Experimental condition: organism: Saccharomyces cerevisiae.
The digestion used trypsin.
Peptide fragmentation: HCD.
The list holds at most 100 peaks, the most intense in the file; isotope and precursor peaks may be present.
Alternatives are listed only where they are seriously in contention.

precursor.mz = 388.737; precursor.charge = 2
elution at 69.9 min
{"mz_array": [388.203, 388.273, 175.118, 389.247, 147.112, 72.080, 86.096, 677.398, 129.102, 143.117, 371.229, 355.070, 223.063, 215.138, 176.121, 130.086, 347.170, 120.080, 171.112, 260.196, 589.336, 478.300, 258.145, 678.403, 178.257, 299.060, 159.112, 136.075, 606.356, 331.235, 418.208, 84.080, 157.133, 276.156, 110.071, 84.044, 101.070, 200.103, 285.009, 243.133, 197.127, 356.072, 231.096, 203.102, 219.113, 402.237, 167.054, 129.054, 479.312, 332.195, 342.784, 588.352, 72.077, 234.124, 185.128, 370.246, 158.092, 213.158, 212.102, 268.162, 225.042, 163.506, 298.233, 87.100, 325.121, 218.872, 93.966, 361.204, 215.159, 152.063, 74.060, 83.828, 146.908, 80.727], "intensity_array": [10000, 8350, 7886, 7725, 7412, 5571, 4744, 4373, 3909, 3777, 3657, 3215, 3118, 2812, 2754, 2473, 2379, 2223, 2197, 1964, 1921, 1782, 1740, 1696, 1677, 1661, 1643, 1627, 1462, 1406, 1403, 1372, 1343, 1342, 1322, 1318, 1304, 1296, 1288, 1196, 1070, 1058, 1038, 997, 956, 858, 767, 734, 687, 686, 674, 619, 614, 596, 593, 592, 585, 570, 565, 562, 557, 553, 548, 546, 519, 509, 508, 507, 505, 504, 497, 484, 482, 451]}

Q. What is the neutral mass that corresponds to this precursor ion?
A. Multiplying (m/z − 1.00728) by 2 gives a neutral mass of 775.459 Da.

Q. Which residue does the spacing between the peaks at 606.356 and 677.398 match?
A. Measured gap 71.042 versus residue mass 71.037: a match to alanine (A).

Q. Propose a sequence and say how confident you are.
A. VAQFALK, very high

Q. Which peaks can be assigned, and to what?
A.
72.080  Imm-V
84.044  Imm-Q-NH3
84.080  Imm-K-NH3
86.096  Imm-L/I
87.100  Imm-L/I+i
101.070  Imm-Q
120.080  Imm-F
129.102  y1-H2O
130.086  y1-NH3
143.117  a2
147.112  y1
171.112  b2
260.196  y2
331.235  y3
332.195  int FAL
347.170  int AQF
418.208  int AQFA
478.300  y4
589.336  y5-NH3
606.356  y5
677.398  y6
678.403  y6+i

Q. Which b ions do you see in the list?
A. b2.

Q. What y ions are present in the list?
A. y1, y2, y3, y4, y5 and y6.